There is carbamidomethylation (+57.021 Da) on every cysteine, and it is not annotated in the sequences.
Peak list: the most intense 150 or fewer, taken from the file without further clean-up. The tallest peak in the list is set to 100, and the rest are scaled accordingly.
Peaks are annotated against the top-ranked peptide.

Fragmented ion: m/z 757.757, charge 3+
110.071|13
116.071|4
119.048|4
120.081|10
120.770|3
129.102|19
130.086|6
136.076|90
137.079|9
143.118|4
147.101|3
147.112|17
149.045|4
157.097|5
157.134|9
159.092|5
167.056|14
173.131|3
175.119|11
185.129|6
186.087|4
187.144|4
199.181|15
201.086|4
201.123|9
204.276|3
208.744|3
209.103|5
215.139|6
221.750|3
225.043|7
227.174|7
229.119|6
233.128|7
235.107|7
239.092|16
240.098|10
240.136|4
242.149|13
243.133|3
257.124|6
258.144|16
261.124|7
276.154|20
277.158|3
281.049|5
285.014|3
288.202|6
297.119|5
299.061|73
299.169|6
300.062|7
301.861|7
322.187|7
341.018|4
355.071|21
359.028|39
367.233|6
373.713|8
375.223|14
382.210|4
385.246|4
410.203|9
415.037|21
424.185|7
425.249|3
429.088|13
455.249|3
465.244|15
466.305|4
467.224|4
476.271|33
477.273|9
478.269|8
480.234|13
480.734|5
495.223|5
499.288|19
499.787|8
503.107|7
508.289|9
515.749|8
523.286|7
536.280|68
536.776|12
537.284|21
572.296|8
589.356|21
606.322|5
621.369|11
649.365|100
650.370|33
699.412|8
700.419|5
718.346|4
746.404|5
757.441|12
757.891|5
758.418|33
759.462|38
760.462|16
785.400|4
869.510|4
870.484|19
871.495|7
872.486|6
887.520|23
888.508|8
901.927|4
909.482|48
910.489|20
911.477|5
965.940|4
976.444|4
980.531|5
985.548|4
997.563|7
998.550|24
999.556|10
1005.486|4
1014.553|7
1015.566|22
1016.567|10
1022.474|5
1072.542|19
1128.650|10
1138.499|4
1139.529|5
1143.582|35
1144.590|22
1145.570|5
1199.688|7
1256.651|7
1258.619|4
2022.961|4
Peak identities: 147.112 (y(1) +K), 276.154 (y(2) +E), 375.223 (y(3) +V), 476.271 (y(4) +T), 589.356 (y(5) +L), 759.462 (y(7) +GL), 887.520 (y(8) +Q), 1015.566 (y(9) +Q), 508.289 (y(9)++), 1128.650 (y(10) +I), 1199.688 (y(11) +A), 229.119 (b(2) +DL), 465.244 (b(4) +VH), 233.128 (b(4)++), 536.280 (b(5) +A), 649.365 (b(6) +I), 373.713 (b(7)++ +P), 909.482 (b(8) +Y), 455.249 (b(8)++), 1072.542 (b(9) +Y), 1143.582 (b(10) +A), 572.296 (b(10)++), 1256.651 (b(11) +I), 785.400 (b(14)++ +QQG), 998.550 (b(18)++), 129.102 (y(1)-H2O), 130.086 (y(1)-NH3), 258.144 (y(2)-H2O), 869.510 (y(8)-H2O), 870.484 (y(8)-NH3), 997.563 (y(9)-H2O), 499.288 (y(9)-H2O++), 201.123 (a(2)), 621.369 (a(6)), 157.134 (int. AI-CO), 185.129 (int. AI), 186.087 (int. QG), 187.144 (int. LT-CO), 199.181 (int. LL-CO), 209.103 (int. HA), 215.139 (int. LT), 227.174 (int. LL), 235.107 (int. YA), 242.149 (int. IQ), 257.124 (int. QQ), 261.124 (int. PY), 299.169 (int. QGL), 322.187 (int. HAI), 385.246 (int. GLLT), 424.185 (int. PYY), 495.223 (int. PYYA), 110.071 (imm H), 136.076 (imm Y), 137.079 (imm Y iso1), 277.158 (y(2) iso1), 477.273 (y(4) iso1), 499.787 (y(9)-H2O++ iso1), 537.284 (b(5) iso1), 650.370 (b(6) iso1), 760.462 (y(7) iso1), 910.489 (b(8) iso1), 1016.567 (y(9) iso1), 1144.590 (b(10) iso1)
Suggested sequence: DLVHAIPYYAIQQGLLTVEK [high]
Formula: C106H167N25O30
Monoisotopic mass: 2270.2311 Da
Bonds covered: 17 of 19
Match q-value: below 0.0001
Order taken from the database: D1-L2, V3-H4

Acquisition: Enzymatic digestion was performed using trypsin. Fragment spectra were generated by HCD and measured on Q Exactive.